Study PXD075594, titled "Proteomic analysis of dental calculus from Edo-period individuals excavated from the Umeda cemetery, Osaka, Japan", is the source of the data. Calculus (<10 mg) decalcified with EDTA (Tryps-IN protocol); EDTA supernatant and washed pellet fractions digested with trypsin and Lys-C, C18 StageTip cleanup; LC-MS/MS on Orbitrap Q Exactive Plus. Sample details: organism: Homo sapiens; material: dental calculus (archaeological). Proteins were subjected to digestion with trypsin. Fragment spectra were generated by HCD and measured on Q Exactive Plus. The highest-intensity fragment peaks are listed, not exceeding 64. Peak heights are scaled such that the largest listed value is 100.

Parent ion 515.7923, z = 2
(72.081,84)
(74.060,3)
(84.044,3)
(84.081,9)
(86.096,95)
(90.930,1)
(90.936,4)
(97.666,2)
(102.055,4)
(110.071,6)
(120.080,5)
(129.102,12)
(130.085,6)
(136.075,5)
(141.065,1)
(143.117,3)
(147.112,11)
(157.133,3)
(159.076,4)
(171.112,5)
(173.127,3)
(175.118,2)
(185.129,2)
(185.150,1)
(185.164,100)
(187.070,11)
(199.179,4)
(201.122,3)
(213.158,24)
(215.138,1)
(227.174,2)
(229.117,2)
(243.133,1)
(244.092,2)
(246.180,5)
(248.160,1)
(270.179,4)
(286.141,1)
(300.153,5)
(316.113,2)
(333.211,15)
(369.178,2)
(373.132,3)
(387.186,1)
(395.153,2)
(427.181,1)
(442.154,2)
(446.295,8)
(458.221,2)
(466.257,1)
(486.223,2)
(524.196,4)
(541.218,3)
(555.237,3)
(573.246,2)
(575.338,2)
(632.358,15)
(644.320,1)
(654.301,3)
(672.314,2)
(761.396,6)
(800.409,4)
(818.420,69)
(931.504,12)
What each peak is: a2 (185.16); Imm-L/I (86.10); Imm-V (72.08); y8 (818.42); b2 (213.16); y6 (632.36); y3 (333.21); y9 (931.50); y1-18 (129.10); y1 (147.11); GE internal (187.07); Imm-K-17 (84.08); y4 (446.30); y1-17 (130.09); y7 (761.40); LGE internal (300.15); y2 (246.18); LG internal (171.11); GE-28 internal (159.08); b3 (270.18); Imm-E (102.06); y8-18 (800.41); Imm-E-18 (84.04); LG-28 internal (143.12); GEGE internal (373.13); LS internal (201.12); LS-28 internal (173.13); GEG internal (244.09); EGE internal (316.11); y5 (575.34); GELS internal (387.19); y9^2 (466.26); EL-28 internal (215.14); EL internal (243.13)
Best match: VLGEGELSVK (near certain, 99%)
Modifications: none | Error: -0.6 ppm | Bond coverage: 9 of 9 | Order taken from the database: none